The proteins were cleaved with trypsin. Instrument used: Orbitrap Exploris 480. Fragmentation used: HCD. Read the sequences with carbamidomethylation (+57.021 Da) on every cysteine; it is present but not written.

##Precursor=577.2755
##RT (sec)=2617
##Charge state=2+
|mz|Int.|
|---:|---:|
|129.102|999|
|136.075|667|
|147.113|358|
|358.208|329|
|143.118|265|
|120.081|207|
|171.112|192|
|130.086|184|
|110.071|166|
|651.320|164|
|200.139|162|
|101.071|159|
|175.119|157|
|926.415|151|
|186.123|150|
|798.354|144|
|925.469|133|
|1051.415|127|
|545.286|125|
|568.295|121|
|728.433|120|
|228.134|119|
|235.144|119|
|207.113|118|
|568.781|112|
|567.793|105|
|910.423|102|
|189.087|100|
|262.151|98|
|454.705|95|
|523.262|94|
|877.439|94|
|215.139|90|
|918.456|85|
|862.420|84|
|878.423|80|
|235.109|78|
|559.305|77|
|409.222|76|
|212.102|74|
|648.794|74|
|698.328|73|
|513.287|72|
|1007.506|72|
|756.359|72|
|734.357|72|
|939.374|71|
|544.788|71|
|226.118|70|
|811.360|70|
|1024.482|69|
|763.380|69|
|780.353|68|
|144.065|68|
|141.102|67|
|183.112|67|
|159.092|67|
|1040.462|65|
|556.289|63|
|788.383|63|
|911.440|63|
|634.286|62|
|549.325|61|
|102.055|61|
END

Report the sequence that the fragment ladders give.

The 2+ precursor at m/z 577.2755 corresponds to a neutral mass of 1152.536 Da.

Take water plus a proton (19.018) as the start and read the y series from the C-terminus:
y1 175.119: +156.101 = R
y2 262.151: +87.032 = S
y3 409.222: +147.071 = F
y4 523.262: +114.040 = N
y5 651.320: +128.058 = Q
y6 798.354: +147.034 = M(+15.99)
y7 926.415: +128.061 = Q
y8 1040.462: +114.047 = N
Delta (MH+ - last y): 113.08 = L/I

The matched peptide reads LNQM(+15.99)QNFSR and has a calculated mass of 1152.535 Da. The mass differences alone cannot distinguish L from I.

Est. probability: 0.99
Annotated peaks:
- 101.07: imm Q
- 120.08: imm F
- 175.12: y1
- 200.14: a2
- 228.13: b2
- 262.15: y2
- 409.22: y3
- 454.71: y7-H2O^2
- 523.26: y4
- 651.32: y5
- 734.36: y6-CH4SO
- 798.35: y6
- 862.42: y7-CH4SO
- 926.42: y7
- 1040.46: y8